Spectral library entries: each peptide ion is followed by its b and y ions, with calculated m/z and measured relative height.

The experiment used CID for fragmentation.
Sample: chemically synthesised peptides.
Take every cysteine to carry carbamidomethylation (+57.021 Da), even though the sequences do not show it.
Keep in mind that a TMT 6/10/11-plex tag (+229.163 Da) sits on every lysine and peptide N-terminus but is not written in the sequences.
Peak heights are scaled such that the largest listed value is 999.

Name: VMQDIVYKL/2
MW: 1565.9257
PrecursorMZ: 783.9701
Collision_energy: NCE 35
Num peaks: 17
329.24 230 b1
376.25 10 y4^2
432.79 20 y5^2
460.28 170 b2
489.36 190 y2
588.34 150 b3
652.42 460 y3
703.36 999 b4
718.42 939 b8^2
751.49 370 y4
816.45 290 b5
864.58 769 y5
915.52 400 b6
979.60 250 y6
1078.58 200 b7
1107.66 270 y7
1238.70 529 y8

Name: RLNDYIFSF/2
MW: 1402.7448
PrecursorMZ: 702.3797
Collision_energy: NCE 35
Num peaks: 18
253.12 100 y2
364.72 599 b4^2
386.27 40 b1
400.19 80 y3
446.25 350 b5^2
499.36 20 b2
502.79 569 b6^2
513.27 10 y4
576.32 999 b7^2
613.40 50 b3
619.84 619 b8^2
676.33 80 y5
728.43 460 b4
791.36 10 y6
891.49 180 b5
1004.57 460 b6
1151.64 220 b7
1238.67 20 b8

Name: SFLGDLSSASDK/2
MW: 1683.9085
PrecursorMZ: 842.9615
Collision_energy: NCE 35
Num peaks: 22
317.20 90 b1
376.28 500 y1
464.27 180 b2
491.30 40 y2
577.35 170 b3
578.33 150 y3
634.38 70 b4
649.37 90 y4
736.40 140 y5
749.40 999 b5
823.44 210 y6
862.49 130 b6
936.52 699 y7
949.52 110 b7
1036.55 40 b8
1051.55 70 y8
1107.59 80 b9
1108.57 290 y9
1194.62 40 b10
1221.65 110 y10
1309.65 410 b11
1368.72 70 y11

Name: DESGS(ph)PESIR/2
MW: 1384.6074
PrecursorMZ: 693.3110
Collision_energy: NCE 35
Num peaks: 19
288.20 40 y2
345.20 90 b1
375.24 120 y3
384.67 10 y6^2
456.69 10 y8^2
474.24 110 b2
504.28 30 y4
521.22 20 y9^2
561.27 80 b3
601.33 999 y5
618.29 110 b4
768.33 20 y6
785.29 30 b5
825.35 20 y7
912.38 50 y8
1011.39 70 b7
1041.42 20 y9
1098.42 10 b8
1211.50 40 b9

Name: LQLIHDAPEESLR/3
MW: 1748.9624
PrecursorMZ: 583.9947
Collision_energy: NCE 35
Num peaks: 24
175.12 10 y1
252.64 130 y4^2
343.25 50 b1
365.69 90 y6^2
375.24 80 y3
417.77 320 b5^2
471.31 370 b2
475.29 999 b6^2
504.28 130 y4
510.81 889 b7^2
527.25 519 y9^2
559.33 190 b8^2
623.85 90 b9^2
633.32 50 y5
640.34 10 y11^2
688.37 150 b10^2
697.48 869 b4
730.37 889 y6
731.89 350 b11^2
801.41 440 y7
916.44 430 y8
949.57 30 b6
1020.60 40 b7
1053.50 110 y9

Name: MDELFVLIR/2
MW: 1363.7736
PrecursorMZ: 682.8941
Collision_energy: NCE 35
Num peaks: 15
288.20 40 y2
361.21 150 b1
401.29 70 y3
476.24 999 b2
500.36 80 y4
605.28 400 b3
647.42 130 y5
718.36 350 b4
760.51 430 y6
865.43 699 b5
889.55 959 y7
964.50 789 b6
1004.58 350 y8
1077.59 689 b7
1190.67 290 b8

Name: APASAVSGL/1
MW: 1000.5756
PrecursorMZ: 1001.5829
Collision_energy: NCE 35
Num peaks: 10
301.21 120 b1
398.26 70 b2
469.30 130 b3
533.29 10 y6
556.33 280 b4
627.37 789 b5
701.38 629 y8
726.43 999 b6
813.47 619 b7
870.49 310 b8

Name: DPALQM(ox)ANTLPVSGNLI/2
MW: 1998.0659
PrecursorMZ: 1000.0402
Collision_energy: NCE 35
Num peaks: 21
345.20 30 b1
503.28 70 y5
513.29 20 b3
626.37 50 b4
699.40 809 y7
754.43 50 b5
812.49 120 y8
901.47 40 b6
913.54 30 y9
972.50 70 b7
1027.58 40 y10
1086.55 60 b8
1098.62 20 y11
1187.59 130 b9
1245.65 30 y12
1300.68 999 b10
1373.71 30 y13
1486.79 10 y14
1496.80 170 b12
1583.83 20 b13
1654.88 30 y16

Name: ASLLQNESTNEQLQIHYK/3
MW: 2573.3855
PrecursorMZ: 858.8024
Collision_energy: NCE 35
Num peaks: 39
301.21 90 b1
338.70 130 y3^2
376.28 400 y1
388.24 60 b2
395.24 30 y4^2
459.27 50 y5^2
501.32 160 b3
515.82 90 y6^2
539.34 629 y2
579.85 50 y7^2
614.41 270 b4
676.40 999 y3
701.39 120 y9^2
742.47 380 b5
751.91 120 y10^2
789.48 480 y4
795.43 210 y11^2
916.97 90 y13^2
917.54 350 y5
981.00 60 y14^2
985.55 460 b7
1018.53 390 b16^2
1030.62 220 y6
1037.54 60 y15^2
1072.58 210 b8
1094.08 20 y16^2
1100.07 310 b17^2
1137.60 110 y17^2
1158.68 80 y7
1173.63 160 b9
1287.73 130 y8
1401.77 30 y9
1416.72 190 b11
1502.82 20 y10
1544.78 100 b12
1589.85 20 y11
1657.86 100 b13
1785.92 50 b14
1899.00 90 b15

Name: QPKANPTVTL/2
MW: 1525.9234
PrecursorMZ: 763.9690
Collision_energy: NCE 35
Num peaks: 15
358.23 180 b1
499.31 350 b5^2
530.32 60 y5
547.84 80 b6^2
585.36 20 y9^2
598.36 799 b7^2
644.36 20 y6
647.90 999 b8^2
698.42 939 b9^2
715.40 20 y7
812.54 30 b3
883.58 40 b4
997.62 220 b5
1169.71 270 y9
1294.79 10 b8

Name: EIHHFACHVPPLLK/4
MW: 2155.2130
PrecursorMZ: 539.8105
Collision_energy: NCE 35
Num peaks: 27
301.73 10 y3^2
350.25 60 y4^2
359.21 10 b1
373.71 20 b4^2
376.28 50 y1
398.78 879 y5^2
421.21 70 b8^3
447.25 20 b5^2
448.31 20 y6^2
454.23 150 b9^3
486.58 40 b10^3
489.36 70 y2
516.84 40 y7^2
518.93 70 b11^3
556.63 40 b12^3
562.78 20 b7^2
594.32 30 b13^3
600.01 20 y13^3
602.44 30 y3
609.36 30 b3
631.31 340 b8^2
632.38 70 y9^2
680.84 999 b9^2
699.50 70 y4
705.91 20 y10^2
796.55 80 y5
834.44 10 b12^2

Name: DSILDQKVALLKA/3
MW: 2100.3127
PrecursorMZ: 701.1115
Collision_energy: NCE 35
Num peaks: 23
345.20 90 b1
432.23 60 b2
447.31 110 y2
545.31 80 b3
560.40 120 y3
600.93 60 y7^2
629.87 210 b7^2
658.40 90 b4
664.96 999 y8^2
673.48 140 y4
679.41 160 b8^2
714.93 140 b9^2
722.47 70 y9^2
744.52 210 y5
771.47 250 b10^2
773.42 949 b5
779.01 110 y10^2
828.01 90 b11^2
835.55 60 y11^2
843.59 120 y6
879.07 260 y12^2
901.48 40 b6
1200.84 20 y7

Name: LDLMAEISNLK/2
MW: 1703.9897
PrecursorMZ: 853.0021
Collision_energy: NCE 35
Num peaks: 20
343.25 130 b1
376.28 280 y1
458.28 999 b2
489.36 160 y2
571.37 390 b3
603.40 170 y3
690.43 589 y4
702.41 460 b4
773.44 360 b5
803.52 470 y5
902.49 609 b6
932.56 290 y6
1003.60 480 y7
1015.57 350 b7
1102.60 130 b8
1134.64 340 y8
1216.64 130 b9
1247.72 579 y9
1329.73 200 b10
1362.75 240 y10

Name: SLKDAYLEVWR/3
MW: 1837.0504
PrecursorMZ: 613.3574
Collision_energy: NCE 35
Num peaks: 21
175.12 20 y1
230.64 70 y3^2
317.20 30 b1
361.20 10 y2
394.28 60 b3^2
430.29 20 b2
451.79 999 b4^2
460.27 210 y3
487.31 140 b5^2
568.84 180 b6^2
589.31 40 y4
625.38 120 b7^2
689.90 639 b8^2
702.39 40 y5
704.89 40 y9^2
739.44 330 b9^2
761.43 110 y10^2
832.48 160 b10^2
865.46 50 y6
936.49 380 y7
1051.52 30 y8